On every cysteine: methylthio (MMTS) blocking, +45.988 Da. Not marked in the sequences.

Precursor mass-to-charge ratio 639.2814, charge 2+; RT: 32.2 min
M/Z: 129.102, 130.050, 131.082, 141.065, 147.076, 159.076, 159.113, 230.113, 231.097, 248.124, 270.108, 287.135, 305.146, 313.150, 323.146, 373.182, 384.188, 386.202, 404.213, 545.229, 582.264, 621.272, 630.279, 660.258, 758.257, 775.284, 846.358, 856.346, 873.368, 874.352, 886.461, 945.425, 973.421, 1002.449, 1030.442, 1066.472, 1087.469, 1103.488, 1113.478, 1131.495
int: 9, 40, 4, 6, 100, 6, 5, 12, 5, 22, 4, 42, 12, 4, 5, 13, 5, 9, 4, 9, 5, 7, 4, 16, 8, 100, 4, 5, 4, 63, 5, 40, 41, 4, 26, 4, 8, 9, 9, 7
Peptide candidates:
1. RTDGDDDVVGTQ	firm
Modified residues: none; Formula: C49H80N16O24; Monoisotopic mass: 1276.5531 Da; Precursor mass error: -3.8 ppm; Share of listed intensity explained: 91%; From protein: Uncharacterized protein (AXG93_1998s1250, A0A176VPV7); Residues: 186-197; Protein's organism: Marchantia polymorpha; Termini: one end was not made by the enzyme; Residues whose order the peaks leave open: R1-D3, G4-D5
Interpreted peaks: 147.076 = y1 +Q; 248.124 = y2 +T; 305.146 = y3 +G; 404.213 = y4 +V; 373.182 = b3 +RTD; 545.229 = b5 +GD; 660.258 = b6 +D; 775.284 = b7 +D; 874.352 = b8 +V; 973.421 = b9 +V; 1030.442 = b10 +G; 1131.495 = b11 +T; 130.050 = y1-NH3; 230.113 = y2-H2O; 231.097 = y2-NH3; 287.135 = y3-H2O; 386.202 = y4-H2O; 758.257 = b7-NH3; 856.346 = b8-H2O; 1113.478 = b11-H2O; 846.358 = a8; 945.425 = a9; 1002.449 = a10; 1103.488 = a11; 630.279 = precursor-H2O++; 131.082 = internal GT-CO; 141.065 = internal GT-H2O; 159.076 = internal GT

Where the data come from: The analysed material came from Marchantia polymorpha. Protein digestion was performed with trypsin. Acquisition details: instrument Orbitrap Exploris 480, fragmentation HCD.